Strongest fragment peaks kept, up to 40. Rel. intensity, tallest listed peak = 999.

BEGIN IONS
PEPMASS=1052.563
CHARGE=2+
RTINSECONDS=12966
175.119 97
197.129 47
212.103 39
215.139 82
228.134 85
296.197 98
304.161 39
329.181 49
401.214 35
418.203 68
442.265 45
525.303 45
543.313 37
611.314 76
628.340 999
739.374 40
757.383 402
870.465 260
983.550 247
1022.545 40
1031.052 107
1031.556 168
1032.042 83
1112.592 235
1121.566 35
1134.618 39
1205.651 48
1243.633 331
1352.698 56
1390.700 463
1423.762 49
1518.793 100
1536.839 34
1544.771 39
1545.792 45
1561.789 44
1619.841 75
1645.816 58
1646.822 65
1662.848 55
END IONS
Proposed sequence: LTVQTK(+43.01)FMELLEPLNER
Assignment confidence: 99%
Other candidates: nothing close
PTMs: carbamylation on K6
Chemical formula: C93H154N24O29S
Calculated mass: 2103.1034 Da
Intensity explained: 82%
Neutral mass: 2103.111 Da
Stretches of unproven order: L1-T2, V3-Q4, P13-L14
Fragment annotation: y5 (628.34); y11 (1390.70); y6 (757.38); y10 (1243.63); y7 (870.47); y8 (983.55); y9 (1112.59); b3-18 (296.20); y1 (175.12); int(VQ) (228.13); b2 (215.14); y5-17 (611.31); y3 (418.20); y13-17 isotope (1646.82); y13-17 (1645.82); y13 (1662.85); int(TVQ) (329.18); b2-18 (197.13); b5-18 (525.30); b4 (442.27); y12 (1561.79); y6-18 (739.37); y2 (304.16); y12-17 (1544.77); b5 (543.31); b9 (1121.57); int(QTK(+43.01)) (401.21)

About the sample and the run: Species sampled: Homo sapiens. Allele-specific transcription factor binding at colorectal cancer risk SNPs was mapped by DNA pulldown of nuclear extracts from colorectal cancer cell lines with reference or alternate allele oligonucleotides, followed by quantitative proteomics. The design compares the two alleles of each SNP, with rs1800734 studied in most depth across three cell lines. Experimental condition: strain: LoVo. Protease for the digest: trypsin. Frag. method: HCD.